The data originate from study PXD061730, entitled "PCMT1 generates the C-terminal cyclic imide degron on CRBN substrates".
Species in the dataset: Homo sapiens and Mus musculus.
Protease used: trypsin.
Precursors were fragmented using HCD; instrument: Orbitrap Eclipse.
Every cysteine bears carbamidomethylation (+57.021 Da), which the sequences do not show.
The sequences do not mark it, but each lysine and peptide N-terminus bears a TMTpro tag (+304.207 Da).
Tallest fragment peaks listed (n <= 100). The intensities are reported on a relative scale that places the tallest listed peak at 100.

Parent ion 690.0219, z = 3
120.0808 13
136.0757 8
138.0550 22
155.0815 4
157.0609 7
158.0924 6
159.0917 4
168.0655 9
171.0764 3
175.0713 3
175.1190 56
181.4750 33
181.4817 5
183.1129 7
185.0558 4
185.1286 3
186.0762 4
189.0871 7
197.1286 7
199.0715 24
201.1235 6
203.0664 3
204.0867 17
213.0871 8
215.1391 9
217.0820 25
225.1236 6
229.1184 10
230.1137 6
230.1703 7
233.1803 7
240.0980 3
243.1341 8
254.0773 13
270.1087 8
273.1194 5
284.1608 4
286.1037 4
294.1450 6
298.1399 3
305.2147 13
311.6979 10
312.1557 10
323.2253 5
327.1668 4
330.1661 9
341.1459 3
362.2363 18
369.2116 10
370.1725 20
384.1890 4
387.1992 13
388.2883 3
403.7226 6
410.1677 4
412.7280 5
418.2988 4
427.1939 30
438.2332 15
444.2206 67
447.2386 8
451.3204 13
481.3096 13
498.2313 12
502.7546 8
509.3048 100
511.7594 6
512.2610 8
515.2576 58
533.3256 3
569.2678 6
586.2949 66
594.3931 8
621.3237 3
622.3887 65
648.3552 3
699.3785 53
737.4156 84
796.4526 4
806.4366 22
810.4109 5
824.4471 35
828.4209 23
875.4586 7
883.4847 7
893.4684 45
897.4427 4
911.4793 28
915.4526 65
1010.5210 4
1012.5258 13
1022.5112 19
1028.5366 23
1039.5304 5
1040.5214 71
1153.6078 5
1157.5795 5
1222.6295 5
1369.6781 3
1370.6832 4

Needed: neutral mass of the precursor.
2067.044 Da, from (m/z − 1.00728) × 3.

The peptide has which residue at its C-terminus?
R, arginine.

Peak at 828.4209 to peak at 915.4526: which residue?
The gap is 87.0317, which matches serine (S), residue mass 87.0320.

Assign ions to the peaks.
120.0808 immonium F | 155.0815 int. GP | 157.0609 int. SS-H2O | 158.0924 y1-NH3 | 175.0713 int. SS | 175.1190 y1 | 183.1129 int. LS-H2O | 185.0558 int. N(+0.98)S-H2O | 185.1286 int. LA | 189.0871 int. SE-CO | 199.0715 int. SE-H2O | 201.1235 int. LS | 203.0664 int. N(+0.98)S | 213.0871 int. PD | 215.1391 int. EL-CO | 217.0820 int. SE | 225.1236 int. EL-H2O | 229.1184 int. LN(+0.98) | 243.1341 int. EL | 270.1087 int. GPD | 273.1194 y2-NH3 | 305.2147 intact tag | 312.1557 int. SEL-H2O | 330.1661 int. SEL | 341.1459 int. AGPD | 362.2363 b1 | 370.1725 y3-NH3 | 387.1992 y3 | 427.1939 y4-NH3 | 444.2206 y4 | 481.3096 a2 | 498.2313 y5-NH3 | 509.3048 b2 | 515.2576 y5 | 569.2678 y6-NH3 | 586.2949 y6 | 594.3931 a3 | 622.3887 b3 | 699.3785 y7 | 737.4156 b4 | 796.4526 a5 | 806.4366 b5-H2O | 810.4109 y8-H2O | 824.4471 b5 | 828.4209 y8 | 883.4847 a6 | 893.4684 b6-H2O | 897.4427 y9-H2O | 911.4793 b6 | 915.4526 y9 | 1010.5210 y10-H2O | 1012.5258 a7 | 1022.5112 b7-H2O | 1028.5366 y10 | 1040.5214 b7 | 1153.6078 b8 | 1157.5795 y11 | 1222.6295 b9-H2O | 1369.6781 b10 | 1370.6832 b10 isotope

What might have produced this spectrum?
GFLN(+0.98)SSELSELAAGPDR
Match confidence: high